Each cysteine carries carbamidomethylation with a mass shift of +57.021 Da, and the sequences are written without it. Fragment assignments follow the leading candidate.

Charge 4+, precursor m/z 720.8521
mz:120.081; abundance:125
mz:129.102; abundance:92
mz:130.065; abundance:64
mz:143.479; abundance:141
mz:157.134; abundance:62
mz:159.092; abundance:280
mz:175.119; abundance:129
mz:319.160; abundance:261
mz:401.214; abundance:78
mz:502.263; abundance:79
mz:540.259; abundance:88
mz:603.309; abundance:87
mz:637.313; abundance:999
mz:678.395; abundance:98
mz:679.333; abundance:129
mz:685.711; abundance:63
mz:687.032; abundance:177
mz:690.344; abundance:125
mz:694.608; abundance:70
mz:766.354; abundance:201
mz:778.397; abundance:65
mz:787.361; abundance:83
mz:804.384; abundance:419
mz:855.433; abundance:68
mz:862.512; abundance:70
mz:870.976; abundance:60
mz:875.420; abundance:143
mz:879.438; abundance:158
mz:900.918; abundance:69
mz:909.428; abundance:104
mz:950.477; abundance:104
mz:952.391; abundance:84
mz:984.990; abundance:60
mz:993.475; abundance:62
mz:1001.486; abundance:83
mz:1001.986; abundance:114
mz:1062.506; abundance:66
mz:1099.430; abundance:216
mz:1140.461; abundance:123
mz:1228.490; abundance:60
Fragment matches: 175.119 [y1]; 319.160 [y5(2+)]; 540.259 [y4]; 637.313 [y5]; 766.354 [y6]; 870.976 [y16(2+)]; 879.438 [y7]; 900.918 [b18-17(2+)]; 909.428 [b18(2+)]; 950.477 [y8]; 1001.486 [b20(2+)]; 1001.986 [b20(2+) isotope]; 1140.461 [b11]
Proposed peptides:
- TNGIM[Oxidation]TGGYNDPGNKPALIALEPMYAR | strong
Chemical formula: C125H198N34O40S2; Calculated mass: 2879.3946 Da; Intensity explained: 45%; Protein match: Mitotic chromosome and X-chromosome-associated protein mix-1 (mix-1, Q09591); Residues: 673-699; Taxon: Caenorhabditis elegans; Neutral mass: 2879.379 Da; Order not shown by the fragments: T1-D11, P12-L18, M24-A26

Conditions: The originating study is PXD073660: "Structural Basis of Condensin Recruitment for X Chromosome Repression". The sample comes from Caenorhabditis elegans. Recorded for this sample: treatment: BS3 cross-linking; dose: 0.5 mM BS3; extract: in-gel trypsin digest of cross-linked bands. Digestion: trypsin. Acquired on Orbitrap Ascend.